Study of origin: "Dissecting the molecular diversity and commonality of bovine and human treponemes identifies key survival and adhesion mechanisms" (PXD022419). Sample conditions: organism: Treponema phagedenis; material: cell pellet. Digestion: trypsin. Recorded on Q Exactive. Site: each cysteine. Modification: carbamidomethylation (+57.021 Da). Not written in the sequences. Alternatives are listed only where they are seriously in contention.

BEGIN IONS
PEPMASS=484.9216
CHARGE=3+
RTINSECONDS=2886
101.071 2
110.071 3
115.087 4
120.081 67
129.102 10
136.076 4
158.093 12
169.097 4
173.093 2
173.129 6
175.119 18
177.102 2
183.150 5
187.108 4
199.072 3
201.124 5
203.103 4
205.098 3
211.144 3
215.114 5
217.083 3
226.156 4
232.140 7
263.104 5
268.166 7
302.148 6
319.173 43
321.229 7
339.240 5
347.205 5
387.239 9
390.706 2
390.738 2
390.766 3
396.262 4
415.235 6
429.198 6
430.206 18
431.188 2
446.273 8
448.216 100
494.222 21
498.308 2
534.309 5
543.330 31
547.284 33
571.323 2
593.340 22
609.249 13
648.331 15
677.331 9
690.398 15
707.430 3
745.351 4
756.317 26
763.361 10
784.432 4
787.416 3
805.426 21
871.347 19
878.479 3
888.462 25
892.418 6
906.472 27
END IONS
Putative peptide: KPLGFFDTVESGR (confident)
Modified residues: none; Elemental formula: C66H101N17O20; Precursor mass error: +1.4 ppm; Matched intensity: 74%
What each peak is: 175.12: y(1); 232.14: y(2); 319.17: y(3); 448.22: y(4); 547.28: y(5); 648.33: y(6); 763.36: y(7); 226.16: b(2); 339.24: b(3); 396.26: b(4); 543.33: b(5); 690.40: b(6); 805.43: b(7); 906.47: b(8); 158.09: y(1)-NH3; 215.11: y(2)-NH3; 302.15: y(3)-NH3; 430.21: y(4)-H2O; 431.19: y(4)-NH3; 745.35: y(7)-H2O; 892.42: y(8)-H2O; 321.23: b(3)-H2O; 787.42: b(7)-H2O; 888.46: b(8)-H2O; 878.48: a(8); 173.13: TV-CO internal; 177.10: GF-CO internal; 183.15: PL-CO internal; 199.07: DT-H2O internal; 201.12: TV internal; 205.10: GF internal; 211.14: PL internal; 217.08: DT internal; 263.10: FD internal; 268.17: PLG internal; 415.24: PLGF internal; 677.33: PLGFFD internal; 120.08: immonium F
Probably mixed in: VDFDGMMR (2+, m/z 485.71): 494.22: y(4); 609.25: y(5); 756.32: y(6); 871.35: y(7)